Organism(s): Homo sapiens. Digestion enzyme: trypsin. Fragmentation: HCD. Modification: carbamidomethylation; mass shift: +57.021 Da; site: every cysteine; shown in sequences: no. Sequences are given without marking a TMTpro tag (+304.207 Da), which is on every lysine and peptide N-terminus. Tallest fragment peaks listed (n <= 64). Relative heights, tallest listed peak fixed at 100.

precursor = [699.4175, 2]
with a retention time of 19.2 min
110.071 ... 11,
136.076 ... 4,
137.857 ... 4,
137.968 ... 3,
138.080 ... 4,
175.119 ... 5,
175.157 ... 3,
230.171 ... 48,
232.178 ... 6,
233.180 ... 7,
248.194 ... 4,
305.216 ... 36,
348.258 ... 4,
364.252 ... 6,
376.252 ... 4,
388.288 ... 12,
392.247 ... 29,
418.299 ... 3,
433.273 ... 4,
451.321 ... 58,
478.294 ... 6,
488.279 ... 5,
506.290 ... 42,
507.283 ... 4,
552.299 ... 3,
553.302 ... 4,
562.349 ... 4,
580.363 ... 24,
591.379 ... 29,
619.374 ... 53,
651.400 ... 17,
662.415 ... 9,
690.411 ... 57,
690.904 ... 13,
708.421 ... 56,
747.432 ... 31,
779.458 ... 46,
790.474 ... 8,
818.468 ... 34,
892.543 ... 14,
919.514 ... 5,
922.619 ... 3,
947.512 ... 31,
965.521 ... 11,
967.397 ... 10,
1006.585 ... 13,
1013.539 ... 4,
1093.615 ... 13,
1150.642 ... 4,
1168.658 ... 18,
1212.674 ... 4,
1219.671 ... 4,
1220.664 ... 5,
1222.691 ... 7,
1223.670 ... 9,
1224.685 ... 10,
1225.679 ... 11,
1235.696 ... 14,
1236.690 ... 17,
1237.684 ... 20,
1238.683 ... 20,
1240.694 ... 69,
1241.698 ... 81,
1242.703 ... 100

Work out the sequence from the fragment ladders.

Precursor at m/z 699.4175 and 2+, hence neutral mass 1396.820 Da.

For the y series, read from the C-terminus and start from water plus a proton (19.018):
y1 451.321: +432.303 = K(+304.21)
y2 580.363: +129.042 = E
y3 651.400: +71.037 = A
y4 708.421: +57.021 = G
y5 779.458: +71.037 = A
y6 892.543: +113.085 = L/I
y7 1006.585: +114.042 = N
Intact peptide (MH+) less the final y ion: 391.24 = S with the terminal +304.21

Series: b; read from: N-terminus; start: a proton (1.007):
b1 392.247: +391.240 = S with the terminal +304.21
b2 506.290: +114.043 = N
b3 619.374: +113.084 = L/I
b4 690.411: +71.037 = A
b5 747.432: +57.021 = G
b6 818.468: +71.036 = A
b7 947.512: +129.044 = E
Delta (MH+ - H2O - last b): 432.31 = K(+304.21)

SNLAGAEK is the matched peptide, and its calculated mass is 1396.817 Da. Note that the steps do not separate L from I.

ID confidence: confident
Matched peaks: 451.321 y1 +K, 580.363 y2 +E, 651.400 y3 +A, 708.421 y4 +G, 779.458 y5 +A, 892.543 y6 +L, 1006.585 y7 +N, 392.247 b1 +S, 506.290 b2 +N, 619.374 b3 +L, 690.411 b4 +A, 747.432 b5 +G, 818.468 b6 +A, 947.512 b7 +E, 562.349 y2-18, 488.279 b2-18, 364.252 a1, 478.294 a2, 591.379 a3, 662.415 a4, 790.474 a6, 919.514 a7, 690.904 p-17^2+, 305.216 tag ion